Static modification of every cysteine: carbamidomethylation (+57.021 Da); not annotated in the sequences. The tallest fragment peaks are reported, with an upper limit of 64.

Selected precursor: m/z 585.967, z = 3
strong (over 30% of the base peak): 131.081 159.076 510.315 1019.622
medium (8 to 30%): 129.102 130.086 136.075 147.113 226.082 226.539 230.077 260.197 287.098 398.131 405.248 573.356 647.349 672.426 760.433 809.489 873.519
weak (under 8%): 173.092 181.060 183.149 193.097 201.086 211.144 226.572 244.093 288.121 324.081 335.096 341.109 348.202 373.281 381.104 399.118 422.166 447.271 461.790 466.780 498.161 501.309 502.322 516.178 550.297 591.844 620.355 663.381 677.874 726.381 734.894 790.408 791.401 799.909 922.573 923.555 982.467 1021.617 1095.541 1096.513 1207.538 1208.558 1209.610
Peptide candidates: {"SAENDGYPLHVAEIIK": "99%"}
Mods: none | Intensity explained: 80% | Cleavages seen: 14 of 15 | Protein: 2-oxoacid:ferredoxin oxidoreductase, beta subunit (Ferpe_0350, H9UAE8) | Species: Fervidobacterium pennivorans | Measured neutral mass: 1754.879 Da | Order not fixed by the main ion series: S1-A2
Marked peaks:
- y1, 147.113
- y2, 260.197
- y3, 373.281
- y4, 502.322
- y5, 573.356
- y6, 672.426
- y7, 809.489
- y7++, 405.248
- y8, 922.573
- y8++, 461.790
- y9, 1019.622
- y9++, 510.315
- y10++, 591.844
- y11++, 620.355
- y12++, 677.874
- y13++, 734.894
- b2, 159.076
- b3, 288.121
- y1-H2O, 129.102
- y1-NH3, 130.086
- y9-H2O++, 501.309
- y13-NH3++, 726.381
- y14-H2O++, 790.408
- a2, 131.081
- int. AE-CO, 173.092
- int. PL-CO, 183.149
- int. AE, 201.086
- int. PL, 211.144
- int. EN-H2O, 226.082
- int. ND, 230.077
- int. EN, 244.093
- int. NDG, 287.098
- int. PLH, 348.202
- int. PLHV, 447.271
- int. PLHVAE, 647.349
- Imm-Y, 136.075

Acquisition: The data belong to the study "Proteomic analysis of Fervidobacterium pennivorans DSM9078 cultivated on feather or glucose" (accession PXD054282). This sample is of Fervidobacterium pennivorans DSM 9078 origin. Recorded for this sample: strain: DSM 9078; genome: CP003260. The enzyme used for digestion was trypsin. Data were collected on Orbitrap Exploris 480.